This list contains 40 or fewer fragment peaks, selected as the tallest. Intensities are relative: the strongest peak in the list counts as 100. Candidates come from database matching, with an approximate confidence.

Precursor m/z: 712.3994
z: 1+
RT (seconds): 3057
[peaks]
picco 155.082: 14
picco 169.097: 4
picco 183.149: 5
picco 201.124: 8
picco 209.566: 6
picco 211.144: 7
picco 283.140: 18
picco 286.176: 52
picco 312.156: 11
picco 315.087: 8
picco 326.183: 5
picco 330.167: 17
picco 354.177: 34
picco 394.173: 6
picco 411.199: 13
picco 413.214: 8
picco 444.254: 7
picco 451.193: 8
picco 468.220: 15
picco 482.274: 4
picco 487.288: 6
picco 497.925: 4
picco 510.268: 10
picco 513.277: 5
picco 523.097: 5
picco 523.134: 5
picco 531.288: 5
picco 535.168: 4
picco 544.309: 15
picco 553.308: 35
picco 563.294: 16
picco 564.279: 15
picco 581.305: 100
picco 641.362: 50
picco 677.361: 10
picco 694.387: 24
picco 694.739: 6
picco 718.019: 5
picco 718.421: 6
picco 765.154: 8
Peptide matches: {"APGQGGIL": "99%"}
PTMs: none; Formula: C31H53N9O10; Monoisotopic mass: 711.3915 Da; Precursor mass error: +0.8 ppm; Matched intensity: 66%; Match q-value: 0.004; From protein: Translocon-associated protein subunit beta (SSR2, P43308); Neutral mass: 711.392 Da; Residues whose order the peaks leave open: none
Fragment ions:
487.288 y5
544.309 y6
641.362 y7
169.097 b2
354.177 b4
411.199 b5
468.220 b6
581.305 b7
394.173 b5-NH3
451.193 b6-NH3
563.294 b7-H2O
564.279 b7-NH3
326.183 a4
553.308 a7
694.387 precursor-H2O
155.082 int. PG
283.140 int. PGQ
510.268 int. PGQGGI

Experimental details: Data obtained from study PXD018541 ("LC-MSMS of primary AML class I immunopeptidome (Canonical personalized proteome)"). The analysed material came from Homo sapiens. Sample conditions: material: leukemic blasts; clinical group: acute myeloid leukemia; extract: MHC class I peptides. The workflow contained no protease digestion step. The data come from Q Exactive HF.